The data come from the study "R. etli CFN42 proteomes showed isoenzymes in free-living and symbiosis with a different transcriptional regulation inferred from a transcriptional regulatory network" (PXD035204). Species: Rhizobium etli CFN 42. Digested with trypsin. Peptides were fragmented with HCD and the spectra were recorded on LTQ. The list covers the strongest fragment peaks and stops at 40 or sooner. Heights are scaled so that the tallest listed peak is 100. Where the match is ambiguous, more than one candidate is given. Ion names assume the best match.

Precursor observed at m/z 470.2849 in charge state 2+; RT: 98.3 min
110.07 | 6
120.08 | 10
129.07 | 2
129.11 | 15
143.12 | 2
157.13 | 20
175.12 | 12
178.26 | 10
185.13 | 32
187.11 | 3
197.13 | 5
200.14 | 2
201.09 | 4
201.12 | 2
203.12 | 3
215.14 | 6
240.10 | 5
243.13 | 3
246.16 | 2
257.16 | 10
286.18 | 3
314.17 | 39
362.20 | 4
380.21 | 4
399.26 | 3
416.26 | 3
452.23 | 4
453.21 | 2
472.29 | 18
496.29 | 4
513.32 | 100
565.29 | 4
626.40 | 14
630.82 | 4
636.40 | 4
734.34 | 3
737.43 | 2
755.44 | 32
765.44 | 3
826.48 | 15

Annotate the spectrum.
| m/z | ion |
|---|---|
| 175.12 | y1 +R |
| 246.16 | y2 +A |
| 416.26 | y4 +GL |
| 513.32 | y5 +P |
| 257.16 | y5++ |
| 626.40 | y6 +I |
| 755.44 | y7 +E |
| 826.48 | y8 +A |
| 185.13 | b2 +LA |
| 314.17 | b3 +E |
| 496.29 | y5-NH3 |
| 737.43 | y7-H2O |
| 157.13 | a2 |
| 286.18 | a3 |
| 201.09 | AE internal |
| 215.14 | EI-CO internal |
| 243.13 | EI internal |

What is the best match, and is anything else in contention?
- LAEIPGLAR 99%

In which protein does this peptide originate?
tRNA-2-methylthio-N(6)-dimethylallyladenosine synthase (miaB, Q2KD88), residues 251 to 259.